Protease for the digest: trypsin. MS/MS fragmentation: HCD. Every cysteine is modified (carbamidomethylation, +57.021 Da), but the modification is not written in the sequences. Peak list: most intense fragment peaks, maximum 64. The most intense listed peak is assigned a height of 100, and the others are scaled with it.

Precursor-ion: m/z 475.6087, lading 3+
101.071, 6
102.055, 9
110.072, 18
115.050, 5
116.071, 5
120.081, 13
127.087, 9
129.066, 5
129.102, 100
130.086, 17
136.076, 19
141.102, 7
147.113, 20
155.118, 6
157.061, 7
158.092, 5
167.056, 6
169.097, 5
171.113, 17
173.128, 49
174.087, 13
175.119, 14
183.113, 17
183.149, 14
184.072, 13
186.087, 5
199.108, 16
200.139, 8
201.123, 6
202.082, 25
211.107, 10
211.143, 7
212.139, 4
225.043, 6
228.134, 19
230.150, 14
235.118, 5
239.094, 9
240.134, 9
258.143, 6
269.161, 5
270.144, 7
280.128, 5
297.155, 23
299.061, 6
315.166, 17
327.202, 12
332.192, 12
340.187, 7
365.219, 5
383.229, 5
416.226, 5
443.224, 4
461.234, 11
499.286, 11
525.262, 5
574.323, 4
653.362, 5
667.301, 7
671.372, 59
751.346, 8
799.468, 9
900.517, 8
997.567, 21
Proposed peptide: INSIPTKPIEGQK
Confidence: firm
Mods: none
Calculated monoisotopic mass: 1423.8035 Da
Mass error: +0.6 ppm
Share of listed intensity explained: 49%
Bonds covered: 10 of 12
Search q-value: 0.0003
Order not fixed by the main ion series: I1-N2, G11-Q12
Ion assignments:
- imm. Q, 101.071
- imm. E, 102.055
- y1-H2O, 129.102
- y1-NH3, 130.086
- y1, 147.113
- a2, 200.139
- b2-NH3, 211.107
- b2, 228.134
- y2-NH3, 258.143
- b3-H2O, 297.155
- b3, 315.166
- internal-PTK, 327.202
- y3, 332.192
- internal-PIE, 340.187
- y4-H2O, 443.224
- y4, 461.234
- y9^2+, 499.286
- y5, 574.323
- y6-H2O, 653.362
- y6, 671.372
- y7, 799.468
- y8, 900.517
- y9, 997.567